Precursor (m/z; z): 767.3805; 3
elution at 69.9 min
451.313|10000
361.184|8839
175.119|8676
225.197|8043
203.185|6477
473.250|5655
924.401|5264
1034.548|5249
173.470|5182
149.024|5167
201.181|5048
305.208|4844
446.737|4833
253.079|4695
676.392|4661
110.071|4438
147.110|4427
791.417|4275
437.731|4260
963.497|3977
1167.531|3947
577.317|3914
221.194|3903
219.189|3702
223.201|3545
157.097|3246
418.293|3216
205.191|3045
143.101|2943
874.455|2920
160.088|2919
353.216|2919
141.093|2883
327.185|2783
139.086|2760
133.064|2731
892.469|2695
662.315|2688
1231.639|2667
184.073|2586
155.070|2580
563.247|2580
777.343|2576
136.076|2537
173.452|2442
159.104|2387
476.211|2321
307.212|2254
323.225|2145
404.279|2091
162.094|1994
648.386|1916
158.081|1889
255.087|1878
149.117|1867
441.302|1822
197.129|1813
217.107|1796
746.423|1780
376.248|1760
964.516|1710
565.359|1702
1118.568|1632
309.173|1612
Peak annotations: 175.119 (y1 +R), 361.184 (y3 +AD), 476.211 (y4 +N[Deamidated]), 563.247 (y5 +S), 662.315 (y6 +V), 777.343 (y7 +D), 924.401 (y8 +F), 1167.531 (y11 +GSV), 577.317 (b4), 676.392 (b5 +V), 791.417 (b6 +D), 892.469 (b7 +T), 963.497 (b8 +A), 1034.548 (b9 +A), 874.455 (b7-H2O)
Rank 1: [iTRAQ8plex]-GTGGVDTAAVGSVFDVSN[Deamidated]ADR - near certain
Mods: an iTRAQ 8-plex tag on the N-terminus and deamidation on N18; Molecular formula: C89[13C]7H154N27[15N]O37; Calculated mass: 2299.1235 Da; Error: -1.7 ppm; Intensity explained: 29%; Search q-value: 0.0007; Precursor neutral mass: 2299.120 Da

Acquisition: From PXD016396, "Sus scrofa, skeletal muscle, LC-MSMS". The sample was obtained from Sus scrofa domesticus. Muscle lysed in SDS/urea buffer with PMSF, reduced with TCEP, alkylated with iodoacetamide, trypsin digested, iTRAQ 8-plex labelled, pooled and fractionated; nano-LC-MS/MS on an Orbitrap instrument. Conditions of this sample: run type: fraction series; strain: Duroc x Landrace x Large White crossbred; material: longissimus dorsi skeletal muscle; multiplexed diets: control (1.31% lysine), lysine deficiency (0.83% lysine), lysine rescue, pooled reference; fraction: 10. The digesting enzyme was trypsin. Acquired on Orbitrap Fusion with HCD.